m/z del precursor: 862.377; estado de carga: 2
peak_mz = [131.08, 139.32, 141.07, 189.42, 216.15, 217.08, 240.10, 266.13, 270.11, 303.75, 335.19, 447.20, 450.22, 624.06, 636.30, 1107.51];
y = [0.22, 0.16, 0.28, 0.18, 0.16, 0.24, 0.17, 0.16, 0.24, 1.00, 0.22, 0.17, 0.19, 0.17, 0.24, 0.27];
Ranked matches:
1. ASEEAESQQQWDTSK [90%]
Calculated mass: 1722.7333 Da
Intensity explained: 47%
Cleavages seen: 4 of 14
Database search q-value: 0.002
From protein: Spectrin beta chain (SPTBN1, F6UM00)
Measured neutral mass: 1722.739 Da
Labelled peaks:
* 131.08 = a2
* 141.07 = b2-H2O
* 217.08 = internal-SE
* 270.11 = b3-H2O
* 335.19 = y3
* 450.22 = y4
* 636.30 = y5
* 1107.51 = y9

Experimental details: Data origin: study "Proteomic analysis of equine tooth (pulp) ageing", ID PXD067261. Organism: Equus caballus. The sample: material: dental pulp of cheek tooth; extract: guanidine hydrochloride extract. Digested with trypsin. The mass spectrometer was Q Exactive HF.